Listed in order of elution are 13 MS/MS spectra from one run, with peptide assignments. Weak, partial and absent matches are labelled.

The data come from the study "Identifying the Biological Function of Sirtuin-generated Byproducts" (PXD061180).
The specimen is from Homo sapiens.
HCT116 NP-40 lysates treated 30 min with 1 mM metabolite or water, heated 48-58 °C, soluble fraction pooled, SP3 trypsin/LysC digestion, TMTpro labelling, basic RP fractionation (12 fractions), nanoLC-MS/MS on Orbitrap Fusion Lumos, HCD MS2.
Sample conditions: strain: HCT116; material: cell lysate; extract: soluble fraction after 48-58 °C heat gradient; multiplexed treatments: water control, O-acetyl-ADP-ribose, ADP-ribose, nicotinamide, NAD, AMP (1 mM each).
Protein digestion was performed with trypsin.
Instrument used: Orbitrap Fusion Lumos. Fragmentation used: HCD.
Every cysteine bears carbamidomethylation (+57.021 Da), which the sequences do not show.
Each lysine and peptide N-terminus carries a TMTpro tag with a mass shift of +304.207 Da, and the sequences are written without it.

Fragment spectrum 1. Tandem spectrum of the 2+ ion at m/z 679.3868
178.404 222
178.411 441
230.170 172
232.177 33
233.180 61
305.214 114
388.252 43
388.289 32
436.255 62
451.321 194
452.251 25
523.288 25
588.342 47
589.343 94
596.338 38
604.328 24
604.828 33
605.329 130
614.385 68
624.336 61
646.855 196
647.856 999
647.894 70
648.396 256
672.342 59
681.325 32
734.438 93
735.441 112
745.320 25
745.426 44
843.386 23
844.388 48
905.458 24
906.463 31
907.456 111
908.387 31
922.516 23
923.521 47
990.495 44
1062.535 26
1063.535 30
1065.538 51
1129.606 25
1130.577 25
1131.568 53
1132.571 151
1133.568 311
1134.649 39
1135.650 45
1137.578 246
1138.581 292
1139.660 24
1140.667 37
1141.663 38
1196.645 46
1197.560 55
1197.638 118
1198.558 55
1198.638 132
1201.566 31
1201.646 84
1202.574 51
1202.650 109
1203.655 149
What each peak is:
mz,ion
451.321,y1
734.438,y4
922.516,y6
436.255,b1
523.288,b2
624.336,b3
907.456,b6
596.338,a3
305.214,cleaved tag
Suggested sequence: MSTPADK, probability 80%

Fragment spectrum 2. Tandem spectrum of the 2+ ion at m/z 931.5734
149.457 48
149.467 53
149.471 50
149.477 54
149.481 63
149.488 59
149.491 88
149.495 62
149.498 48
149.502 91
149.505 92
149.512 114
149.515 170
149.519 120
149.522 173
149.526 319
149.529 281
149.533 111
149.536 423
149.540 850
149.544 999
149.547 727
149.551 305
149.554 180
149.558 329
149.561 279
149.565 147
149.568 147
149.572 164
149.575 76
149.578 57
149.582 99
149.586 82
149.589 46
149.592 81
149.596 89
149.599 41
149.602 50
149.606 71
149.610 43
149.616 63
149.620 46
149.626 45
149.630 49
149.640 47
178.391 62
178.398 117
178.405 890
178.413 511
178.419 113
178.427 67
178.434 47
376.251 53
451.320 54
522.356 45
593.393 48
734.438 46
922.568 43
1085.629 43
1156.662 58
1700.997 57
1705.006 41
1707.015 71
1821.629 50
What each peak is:
mz,ion
451.320,y1
522.356,y2
593.393,y3
376.251,b1
734.438,b5
1085.629,b8
1156.662,b9
922.568,parent-H2O++
Suggested sequence: AVTGTHTLALAAK, probability 90%
PTMs: only the fixed ones
Elemental formula: C71[13C]14H146N18[15N]4O23
Calculated mass: 1861.1282 Da
Mass error: +2.2 ppm
Bonds covered: 7 of 12
Protein match: Translation initiation factor eIF2B subunit beta (EIF2B2, P49770)
Location: 247-259

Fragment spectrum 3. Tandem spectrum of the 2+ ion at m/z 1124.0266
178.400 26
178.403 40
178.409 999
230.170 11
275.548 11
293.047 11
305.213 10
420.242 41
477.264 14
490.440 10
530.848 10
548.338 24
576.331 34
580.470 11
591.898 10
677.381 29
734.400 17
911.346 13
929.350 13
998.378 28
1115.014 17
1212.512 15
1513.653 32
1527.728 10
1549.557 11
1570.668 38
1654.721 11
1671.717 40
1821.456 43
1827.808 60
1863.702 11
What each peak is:
mz,ion
911.346,y8
998.378,y9
1212.512,y11
1513.653,y14
1570.668,y15
1671.717,y16
1827.808,y18
420.242,b1
477.264,b2
576.331,b3
677.381,b4
734.400,b5
548.338,a3
1115.014,parent-H2O++
305.213,cleaved tag
Suggested sequence: DGVTGPGFTLSGSCCQGSR, probability 90%
PTMs: only the fixed ones
Elemental formula: C85[13C]7H148N26[15N]2O33S2
Calculated mass: 2246.0381 Da
Mass error: +0.3 ppm
Bonds covered: 8 of 18
Protein match: Ly6/PLAUR domain-containing protein 3 (LYPD3, O95274)
Location: 202-220

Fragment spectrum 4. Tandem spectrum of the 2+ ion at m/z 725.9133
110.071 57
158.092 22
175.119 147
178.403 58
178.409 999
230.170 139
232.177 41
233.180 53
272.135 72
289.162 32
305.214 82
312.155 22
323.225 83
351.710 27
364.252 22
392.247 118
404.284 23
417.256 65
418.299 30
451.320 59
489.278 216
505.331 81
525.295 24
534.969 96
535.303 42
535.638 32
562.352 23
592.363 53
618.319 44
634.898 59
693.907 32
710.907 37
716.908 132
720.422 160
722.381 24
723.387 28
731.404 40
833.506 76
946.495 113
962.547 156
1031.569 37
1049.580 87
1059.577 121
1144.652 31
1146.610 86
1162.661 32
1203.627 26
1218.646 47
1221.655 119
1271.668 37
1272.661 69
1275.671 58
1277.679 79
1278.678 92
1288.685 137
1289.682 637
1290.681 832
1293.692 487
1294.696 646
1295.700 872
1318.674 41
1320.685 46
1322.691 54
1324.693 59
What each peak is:
mz,ion
175.119,y1
289.162,y2
489.278,y4
618.319,y5
731.404,y6
946.495,y8
1059.577,y9
392.247,b1
505.331,b2
592.363,b3
720.422,b4
833.506,b5
962.547,b6
1049.580,b7
1162.661,b8
158.092,y1-NH3
272.135,y2-NH3
1031.569,b7-H2O
1144.652,b8-H2O
364.252,a1
716.908,parent-H2O++
305.214,cleaved tag
Suggested sequence: SISQLESLNR, probability 99%
PTMs: only the fixed ones
Elemental formula: C55[13C]7H108N16[15N]2O21
Calculated mass: 1449.8112 Da
Mass error: +0.6 ppm
Bonds covered: 9 of 9
Protein match: Rho-associated protein kinase 1 (ROCK1, Q13464)
Location: 574-583

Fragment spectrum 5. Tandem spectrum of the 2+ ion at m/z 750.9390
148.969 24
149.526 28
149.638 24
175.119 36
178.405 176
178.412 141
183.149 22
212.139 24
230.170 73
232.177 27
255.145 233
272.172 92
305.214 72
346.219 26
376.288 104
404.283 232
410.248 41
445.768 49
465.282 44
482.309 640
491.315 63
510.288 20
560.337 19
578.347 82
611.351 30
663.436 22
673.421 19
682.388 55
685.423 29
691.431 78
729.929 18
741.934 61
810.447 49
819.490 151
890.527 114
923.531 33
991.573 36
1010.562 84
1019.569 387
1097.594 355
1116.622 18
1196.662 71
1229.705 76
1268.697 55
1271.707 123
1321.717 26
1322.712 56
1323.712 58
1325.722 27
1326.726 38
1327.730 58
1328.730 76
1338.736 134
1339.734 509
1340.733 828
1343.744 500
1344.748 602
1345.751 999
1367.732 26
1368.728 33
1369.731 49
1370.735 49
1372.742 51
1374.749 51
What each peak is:
mz,ion
175.119,y1
272.172,y2
482.309,y4
611.351,y5
682.388,y6
810.447,y7
923.531,y8
1010.562,y9
1097.594,y10
404.283,b1
491.315,b2
578.347,b3
691.431,b4
819.490,b5
890.527,b6
1019.569,b7
1116.622,b8
1229.705,b9
255.145,y2-NH3
465.282,y4-NH3
560.337,b3-H2O
673.421,b4-H2O
376.288,a1
663.436,a4
991.573,a7
741.934,parent-H2O++
305.214,cleaved tag
Suggested sequence: VSSLQAEPLPR, probability 99%
PTMs: only the fixed ones
Elemental formula: C60[13C]7H114N16[15N]2O20
Calculated mass: 1499.8632 Da
Mass error: +0.1 ppm
Bonds covered: 10 of 10
Protein match: Rab3 GTPase-activating protein non-catalytic subunit (RAB3GAP2, Q9H2M9)
Location: 914-924

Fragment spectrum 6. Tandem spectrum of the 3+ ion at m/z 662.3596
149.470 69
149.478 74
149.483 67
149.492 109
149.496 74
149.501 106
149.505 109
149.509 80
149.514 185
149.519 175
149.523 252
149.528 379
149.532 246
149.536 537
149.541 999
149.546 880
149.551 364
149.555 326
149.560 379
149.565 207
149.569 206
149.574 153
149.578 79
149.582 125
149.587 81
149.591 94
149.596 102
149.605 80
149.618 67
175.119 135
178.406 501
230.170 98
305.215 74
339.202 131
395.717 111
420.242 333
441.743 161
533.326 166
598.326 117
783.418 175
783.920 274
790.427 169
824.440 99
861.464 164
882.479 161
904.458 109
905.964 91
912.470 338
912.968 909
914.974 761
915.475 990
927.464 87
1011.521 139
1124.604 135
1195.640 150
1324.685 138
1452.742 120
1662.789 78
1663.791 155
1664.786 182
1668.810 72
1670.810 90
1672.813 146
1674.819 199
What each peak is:
mz,ion
175.119,y1
912.470,y7
1011.521,y8
1124.604,y9
1195.640,y10
598.326,y10++
790.427,b4
861.464,b5
305.215,cleaved tag
Suggested sequence: EEINALVQELGFYR, probability 90%
PTMs: only the fixed ones
Elemental formula: C84[13C]7H142N20[15N]2O27
Calculated mass: 1984.0590 Da
Mass error: -1.0 ppm
Bonds covered: 5 of 13
Protein match: Selenoprotein M (SELENOM, Q8WWX9)
Location: 103-116

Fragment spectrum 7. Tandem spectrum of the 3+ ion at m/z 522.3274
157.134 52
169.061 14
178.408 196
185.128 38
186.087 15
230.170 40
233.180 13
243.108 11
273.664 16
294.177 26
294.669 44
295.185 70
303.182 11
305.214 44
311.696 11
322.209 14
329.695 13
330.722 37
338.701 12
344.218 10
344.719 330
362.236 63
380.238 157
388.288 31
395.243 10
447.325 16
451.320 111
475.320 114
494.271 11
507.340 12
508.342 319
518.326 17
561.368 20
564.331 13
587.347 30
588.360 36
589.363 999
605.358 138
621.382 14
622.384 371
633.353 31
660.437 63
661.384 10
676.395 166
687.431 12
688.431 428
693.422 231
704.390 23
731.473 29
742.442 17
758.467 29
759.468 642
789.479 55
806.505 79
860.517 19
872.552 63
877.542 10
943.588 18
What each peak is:
mz,ion
451.320,y1
508.342,y2
622.384,y3
311.696,y3++
693.422,y4
806.505,y5
877.542,y6
362.236,b1
475.320,b2
589.363,b3
688.431,b4
759.468,b5
872.552,b6
943.588,b7
605.358,y3-NH3
303.182,y3-NH3++
676.395,y4-NH3
338.701,y4-NH3++
789.479,y5-NH3
395.243,y5-NH3++
860.517,y6-NH3
742.442,b5-NH3
447.325,a2
561.368,a3
660.437,a4
731.473,a5
157.134,AL-CO internal
185.128,AL internal
186.087,AN internal
243.108,ANG internal
305.214,cleaved tag
Suggested sequence: GINVALANGK, probability 99%
PTMs: only the fixed ones
Elemental formula: C57[13C]14H123N15[15N]4O19
Calculated mass: 1563.9594 Da
Mass error: +0.6 ppm
Bonds covered: 9 of 9
Protein match: Protein FAM3C (FAM3C, Q92520)
Location: 103-112

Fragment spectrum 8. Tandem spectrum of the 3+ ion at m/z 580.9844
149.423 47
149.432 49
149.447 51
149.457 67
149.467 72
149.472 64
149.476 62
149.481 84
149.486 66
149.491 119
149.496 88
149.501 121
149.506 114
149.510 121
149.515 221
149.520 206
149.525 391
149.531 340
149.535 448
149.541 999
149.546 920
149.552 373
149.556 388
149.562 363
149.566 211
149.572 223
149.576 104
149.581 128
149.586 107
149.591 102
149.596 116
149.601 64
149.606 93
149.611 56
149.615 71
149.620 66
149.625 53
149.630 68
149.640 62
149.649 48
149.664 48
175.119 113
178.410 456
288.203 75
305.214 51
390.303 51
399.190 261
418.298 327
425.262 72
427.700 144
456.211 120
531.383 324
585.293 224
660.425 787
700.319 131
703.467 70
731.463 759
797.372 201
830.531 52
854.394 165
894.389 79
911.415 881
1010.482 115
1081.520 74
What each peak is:
mz,ion
175.119,y1
288.203,y2
425.262,y3
585.293,y4
700.319,y5
797.372,y6
399.190,y6++
854.394,y7
427.700,y7++
911.415,y8
456.211,y8++
1010.482,y9
1081.520,y10
418.298,b1
531.383,b2
660.425,b3
731.463,b4
830.531,b5
894.389,y8-NH3
390.303,a1
703.467,a4
305.214,cleaved tag
Suggested sequence: LLEAVGGPDCHLR, probability 99%
PTMs: only the fixed ones
Elemental formula: C69[13C]7H126N20[15N]2O22S
Calculated mass: 1739.9313 Da
Mass error: +0.0 ppm
Bonds covered: 12 of 12
Protein match: Sec1 family domain-containing protein 2 (SCFD2, Q8WU76)
Location: 45-57

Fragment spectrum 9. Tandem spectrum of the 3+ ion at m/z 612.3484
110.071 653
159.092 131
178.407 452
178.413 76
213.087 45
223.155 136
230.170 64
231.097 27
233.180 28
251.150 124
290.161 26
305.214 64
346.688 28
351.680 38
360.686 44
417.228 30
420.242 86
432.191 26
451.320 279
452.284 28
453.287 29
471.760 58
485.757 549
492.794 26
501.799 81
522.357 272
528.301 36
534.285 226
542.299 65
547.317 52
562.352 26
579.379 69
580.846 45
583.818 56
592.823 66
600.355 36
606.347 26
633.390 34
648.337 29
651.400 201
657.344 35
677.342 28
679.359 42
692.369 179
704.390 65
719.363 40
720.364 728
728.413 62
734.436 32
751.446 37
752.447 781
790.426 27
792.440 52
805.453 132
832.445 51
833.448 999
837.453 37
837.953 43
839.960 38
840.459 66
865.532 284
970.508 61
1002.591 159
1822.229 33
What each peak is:
mz,ion
451.320,y1
522.357,y2
651.400,y3
752.447,y4
865.532,y5
1002.591,y6
501.799,y6++
420.242,b1
534.285,b2
720.364,b3
833.448,b4
970.508,b5
485.757,b5++
542.299,b6++
592.823,b7++
657.344,b8++
633.390,y3-H2O
734.436,y4-H2O
492.794,y6-H2O++
583.818,b7-H2O++
648.337,b8-H2O++
692.369,a3
805.453,a4
606.347,parent-H2O+++
213.087,TE-H2O internal
223.155,IH-CO internal
231.097,TE internal
251.150,IH internal
110.071,imm(H)
159.092,imm(W)
305.214,cleaved tag
Suggested sequence: DNWIHITEAK, probability 99%
PTMs: only the fixed ones
Elemental formula: C71[13C]14H133N17[15N]4O23
Calculated mass: 1834.0234 Da
Mass error: -0.0 ppm
Bonds covered: 9 of 9
Protein match: Guanine nucleotide exchange factor VAV2 (VAV2, P52735)
Location: 726-735

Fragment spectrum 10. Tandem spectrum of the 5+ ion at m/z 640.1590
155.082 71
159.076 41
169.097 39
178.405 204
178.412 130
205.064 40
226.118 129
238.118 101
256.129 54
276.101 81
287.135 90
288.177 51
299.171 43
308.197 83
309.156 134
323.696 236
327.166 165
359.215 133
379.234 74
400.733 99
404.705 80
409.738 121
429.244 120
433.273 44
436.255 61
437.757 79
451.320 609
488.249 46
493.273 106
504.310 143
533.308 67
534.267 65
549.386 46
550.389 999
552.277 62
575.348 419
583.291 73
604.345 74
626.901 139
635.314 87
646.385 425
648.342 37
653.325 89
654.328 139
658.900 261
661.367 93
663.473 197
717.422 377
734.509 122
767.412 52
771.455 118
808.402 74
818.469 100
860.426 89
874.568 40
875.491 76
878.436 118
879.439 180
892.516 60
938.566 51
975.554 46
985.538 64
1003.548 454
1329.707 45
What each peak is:
mz,ion
451.320,y1
550.389,y2
663.473,y3
734.509,y4
938.566,y6
658.900,y10++
771.455,y13++
433.273,b2
504.310,b3
575.348,b4
646.385,b5
717.422,b6
818.469,b7
875.491,b8
1003.548,b9
1329.707,b13
874.568,y6-CH4SO
626.901,y10-CH4SO++
985.538,b9-H2O
975.554,a9
155.082,PG internal
159.076,TG internal
169.097,AP internal
205.064,GM[Oxidation] internal
226.118,QP internal
238.118,PGT-H2O internal
256.129,PGT internal
276.101,AGM[Oxidation] internal
287.135,TGQ internal
308.197,PPL internal
327.166,PGTA internal
379.234,APPL internal
436.255,PPLAG internal
533.308,PGAPPL internal
583.291,PPLAGM[Oxidation] internal
Suggested sequence: GAAAAATGQPGTAPAGTPGAPPLAGM[Oxidation]AIVK, probability 99%
PTMs: oxidation on M26
Elemental formula: C128[13C]14H236N34[15N]4O42S
Calculated mass: 3195.7571 Da
Mass error: +0.5 ppm
Bonds covered: 16 of 29
Protein match: Transcription intermediary factor 1-beta (TRIM28, Q13263)
Location: 525-554

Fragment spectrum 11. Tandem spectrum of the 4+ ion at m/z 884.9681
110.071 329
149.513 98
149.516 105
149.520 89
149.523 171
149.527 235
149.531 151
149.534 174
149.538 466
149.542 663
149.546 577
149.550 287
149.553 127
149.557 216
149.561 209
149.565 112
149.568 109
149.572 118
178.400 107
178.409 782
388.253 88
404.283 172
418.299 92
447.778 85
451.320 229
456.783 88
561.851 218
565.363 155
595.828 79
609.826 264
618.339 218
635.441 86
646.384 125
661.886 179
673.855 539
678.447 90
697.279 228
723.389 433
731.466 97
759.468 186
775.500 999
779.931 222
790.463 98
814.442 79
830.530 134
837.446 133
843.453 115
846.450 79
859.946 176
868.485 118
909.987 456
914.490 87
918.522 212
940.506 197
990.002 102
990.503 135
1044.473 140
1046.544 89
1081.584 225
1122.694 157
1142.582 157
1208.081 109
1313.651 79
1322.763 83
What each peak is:
mz,ion
451.320,y1
565.363,y2
678.447,y3
775.500,y4
388.253,y4++
456.783,y5++
1122.694,y7
561.851,y7++
909.987,y14++
990.002,y15++
1046.544,y16++
418.299,b1
790.463,b5
918.522,b6
1081.584,b7
609.826,b8++
673.855,b9++
723.389,b10++
779.931,b11++
859.946,b12++
1208.081,b19++
110.071,imm(H)
990.503,y15++ isotope
Suggested sequence: LAATEQYHQVLCPGPSQDDPLHPLNK, probability 99%
PTMs: only the fixed ones
Elemental formula: C144[13C]14H248N38[15N]4O47S
Calculated mass: 3535.8379 Da
Mass error: +1.5 ppm
Bonds covered: 15 of 25
Protein match: Protein-lysine N-trimethyltransferase SMYD5 (SMYD5, Q6GMV2)
Location: 125-150

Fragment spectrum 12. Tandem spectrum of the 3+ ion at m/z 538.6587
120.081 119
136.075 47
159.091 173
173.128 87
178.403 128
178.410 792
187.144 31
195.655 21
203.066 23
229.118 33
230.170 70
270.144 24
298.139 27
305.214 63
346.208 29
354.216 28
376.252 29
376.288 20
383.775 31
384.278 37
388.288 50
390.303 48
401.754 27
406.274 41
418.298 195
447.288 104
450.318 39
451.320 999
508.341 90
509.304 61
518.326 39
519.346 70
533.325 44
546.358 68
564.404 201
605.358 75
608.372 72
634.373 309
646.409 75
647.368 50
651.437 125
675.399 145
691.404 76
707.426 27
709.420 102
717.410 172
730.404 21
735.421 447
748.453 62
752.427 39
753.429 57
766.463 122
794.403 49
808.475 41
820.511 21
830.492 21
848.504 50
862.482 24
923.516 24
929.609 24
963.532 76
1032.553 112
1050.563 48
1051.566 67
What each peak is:
mz,ion
451.320,y1
564.404,y2
651.437,y3
766.463,y4
418.298,b1
519.346,b2
634.373,b3
735.421,b4
848.504,b5
963.532,b6
1050.563,b7
748.453,y4-H2O
717.410,b4-H2O
830.492,b5-H2O
1032.553,b7-H2O
390.303,a1
707.426,a4
820.511,a5
203.066,DS internal
229.118,LD internal
305.214,cleaved tag
Suggested sequence: ITDTLDSIK, probability 99%
PTMs: only the fixed ones
Elemental formula: C59[13C]14H126N12[15N]4O23
Calculated mass: 1612.9533 Da
Mass error: +0.6 ppm
Bonds covered: 8 of 8
Protein match: Carbonic anhydrase 13 (CA13, Q8N1Q1)
Location: 161-169

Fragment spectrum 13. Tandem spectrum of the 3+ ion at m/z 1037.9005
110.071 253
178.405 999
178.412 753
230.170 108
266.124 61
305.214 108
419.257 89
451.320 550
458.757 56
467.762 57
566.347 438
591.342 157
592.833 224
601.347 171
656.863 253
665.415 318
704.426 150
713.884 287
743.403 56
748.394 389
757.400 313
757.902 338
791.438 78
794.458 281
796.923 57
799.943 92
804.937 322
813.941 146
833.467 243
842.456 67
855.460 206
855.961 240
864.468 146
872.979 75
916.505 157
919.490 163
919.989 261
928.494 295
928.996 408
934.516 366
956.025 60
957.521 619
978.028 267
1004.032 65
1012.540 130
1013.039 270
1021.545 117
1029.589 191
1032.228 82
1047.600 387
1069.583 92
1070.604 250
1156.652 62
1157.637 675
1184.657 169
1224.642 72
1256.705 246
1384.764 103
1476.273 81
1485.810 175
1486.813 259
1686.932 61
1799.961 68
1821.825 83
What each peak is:
mz,ion
451.320,y1
566.347,y2
665.415,y3
794.458,y4
957.521,y5
1070.604,y6
1157.637,y7
1256.705,y8
1384.764,y9
1485.810,y10
743.403,y10++
1799.961,y13
419.257,b1
591.342,b3
704.426,b4
833.467,b5
934.516,b6
1047.600,b7
1184.657,b8
592.833,b8++
656.863,b9++
713.884,b10++
757.400,b11++
813.941,b12++
864.468,b13++
928.494,b14++
978.028,b15++
1021.545,b16++
791.438,y11-NH3++
916.505,b6-H2O
1029.589,b7-H2O
748.394,b11-H2O++
804.937,b12-H2O++
855.460,b13-H2O++
919.490,b14-H2O++
919.989,b14-NH3++
1012.540,b16-H2O++
1013.039,b16-NH3++
1069.583,b17-NH3++
1032.228,parent-NH3+++
266.124,HQ internal
110.071,imm(H)
305.214,cleaved tag
757.902,b11++ isotope
855.961,b13-H2O++ isotope
928.996,b14++ isotope
1486.813,y10 isotope
Suggested sequence: NTALETLHQNSITQVSIYEVDK, probability 99%
PTMs: only the fixed ones
Elemental formula: C124[13C]14H225N31[15N]4O45
Calculated mass: 3110.6745 Da
Mass error: +1.7 ppm
Bonds covered: 20 of 21
Protein match: Actin-related protein 2/3 complex subunit 1A (ARPC1A, Q92747)
Location: 316-337